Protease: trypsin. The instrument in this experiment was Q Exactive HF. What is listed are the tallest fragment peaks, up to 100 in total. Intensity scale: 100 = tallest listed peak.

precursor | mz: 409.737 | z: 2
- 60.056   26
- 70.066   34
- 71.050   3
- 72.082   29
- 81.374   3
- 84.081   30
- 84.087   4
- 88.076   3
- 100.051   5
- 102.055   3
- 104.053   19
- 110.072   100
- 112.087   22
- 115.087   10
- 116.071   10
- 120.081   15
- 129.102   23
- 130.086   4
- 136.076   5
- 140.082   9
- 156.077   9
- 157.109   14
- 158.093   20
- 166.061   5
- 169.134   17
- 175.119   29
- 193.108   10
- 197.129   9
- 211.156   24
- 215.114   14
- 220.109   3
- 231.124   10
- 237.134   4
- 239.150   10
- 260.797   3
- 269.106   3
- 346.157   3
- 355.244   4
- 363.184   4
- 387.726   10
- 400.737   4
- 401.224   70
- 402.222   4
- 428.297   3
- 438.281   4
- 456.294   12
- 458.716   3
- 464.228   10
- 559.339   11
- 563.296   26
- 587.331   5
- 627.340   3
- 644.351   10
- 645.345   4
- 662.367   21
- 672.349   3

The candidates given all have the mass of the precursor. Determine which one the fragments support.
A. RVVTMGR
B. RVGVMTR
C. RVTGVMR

Choice A, RVVTMGR. b and y ions matched to peaks: 9 for A, 4 for B and 4 for C.

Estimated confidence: secure
Marked peaks:
y1	175.12
y3	363.18
y4	464.23
y5	563.30
y6	662.37
b3	355.24
b4	456.29
b5	587.33
b6	644.35
y1-H2O	157.11
y1-NH3	158.09
y2-NH3	215.11
y3-NH3	346.16
y6-NH3	645.35
b2-NH3	239.15
b4-H2O	438.28
b6-NH3	627.34
a4	428.30
a5	559.34
prec-H2O^2+	400.74
prec-NH3^2+	401.22
V immonium	72.08
M immonium	104.05
R-NH3 immonium	112.09